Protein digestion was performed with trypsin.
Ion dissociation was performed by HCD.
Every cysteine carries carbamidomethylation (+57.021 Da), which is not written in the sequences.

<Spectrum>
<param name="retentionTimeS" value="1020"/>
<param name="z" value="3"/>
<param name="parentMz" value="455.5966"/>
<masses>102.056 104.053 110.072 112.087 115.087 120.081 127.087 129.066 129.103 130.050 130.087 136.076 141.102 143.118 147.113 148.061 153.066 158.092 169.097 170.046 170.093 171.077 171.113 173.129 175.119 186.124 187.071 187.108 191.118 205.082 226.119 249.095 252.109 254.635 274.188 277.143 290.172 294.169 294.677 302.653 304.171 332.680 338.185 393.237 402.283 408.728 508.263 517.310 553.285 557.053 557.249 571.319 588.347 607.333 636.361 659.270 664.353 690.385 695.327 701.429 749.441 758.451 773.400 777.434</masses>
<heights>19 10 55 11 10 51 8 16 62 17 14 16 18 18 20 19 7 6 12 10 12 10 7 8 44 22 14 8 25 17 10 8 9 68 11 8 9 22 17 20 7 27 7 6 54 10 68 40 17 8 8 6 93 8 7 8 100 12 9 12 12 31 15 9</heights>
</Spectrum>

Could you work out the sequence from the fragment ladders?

The precursor m/z of 455.5966 at charge 3+ translates to a neutral mass of 1363.768 Da.

y-ion ladder, read starting at the C-terminus, from H2O plus a proton (19.018):
y1 175.119: +156.101 = R
y2 274.188: +99.069 = V
y3 402.283: +128.095 = K
y4 517.310: +115.027 = D
y5 588.347: +71.037 = A
y6 701.429: +113.082 = L/I
y7 758.451: +57.022 = G
Between the last y ion and the whole peptide (MH+): 606.32 = an unresolved gap

b series, N-terminal residue first, counted from a proton (1.007):
b2 294.169: +293.162 = perhaps H + R (order unknown)
b3 393.237: +99.068 = V
b4 508.263: +115.026 = D
b5 607.333: +99.070 = V
b6 664.353: +57.020 = G
b7 777.434: +113.081 = L/I

Combined: [293.162]VDVGLADKVR. These steps give only the mass of each gap. L = Leu or Ile.

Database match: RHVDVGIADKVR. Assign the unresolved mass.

RH weighs 293.160, for the gap of 293.162.
Its calculated mass is 1363.768 Da, and the precursor gives 1363.768.

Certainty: almost certain, 99%
Fragment ions:
immonium H 110.072
immonium R-NH3 112.087
int(GI-CO) 143.118
y1-NH3 158.092
int(GI) 171.113
y1 175.119
int(AD) 187.071
b4²⁺ 254.635
y2 274.188
b2-NH3 277.143
b2 294.169
y5²⁺ 294.677
b5²⁺ 304.171
b6²⁺ 332.680
b3 393.237
y3 402.283
b4 508.263
y4 517.310
y5-NH3 571.319
y5 588.347
b5 607.333
a6 636.361
b6 664.353
y6 701.429
a7 749.441
y7 758.451
b7 777.434